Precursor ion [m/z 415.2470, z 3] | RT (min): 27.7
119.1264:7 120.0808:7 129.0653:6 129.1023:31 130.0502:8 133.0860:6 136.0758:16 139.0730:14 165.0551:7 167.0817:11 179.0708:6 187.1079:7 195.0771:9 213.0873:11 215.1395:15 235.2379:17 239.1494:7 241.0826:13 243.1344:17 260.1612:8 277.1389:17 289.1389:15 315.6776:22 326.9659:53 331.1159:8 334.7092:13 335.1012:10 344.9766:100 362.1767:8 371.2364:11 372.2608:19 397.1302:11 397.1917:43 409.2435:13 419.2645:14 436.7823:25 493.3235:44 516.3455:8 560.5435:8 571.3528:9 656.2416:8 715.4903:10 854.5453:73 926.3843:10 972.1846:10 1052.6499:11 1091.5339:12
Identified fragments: 260.1612 y(2) | 516.3455 y(4) | 372.2608 y(6)++ | 436.7823 y(7)++ | 493.3235 y(8)++ | 243.1344 y(2)-NH3 | 854.5453 y(7)-H2O | 241.0826 b(2)-H2O | 409.2435 p-H2O+++
Match: EEIEVKKKQL
Estimated confidence: near certain, 99%
PTMs: none
Chemical formula: C55H98N14O18
Mass error: +0.7 ppm
Matched intensity: 27%
Protein's organism: Homo sapiens
Residues whose order the peaks leave open: V5-K6, Q9-L10

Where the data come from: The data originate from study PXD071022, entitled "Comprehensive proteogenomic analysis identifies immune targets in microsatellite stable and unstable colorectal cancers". The specimen is from Homo sapiens. Experimental condition: material: primary tumor tissue (sigmoid colon); clinical group: colon adenocarcinoma; extract: HLA class I peptides (W6/32 immunoprecipitation). Enzyme field: none; sample not digested. Acquired on Orbitrap Ascend.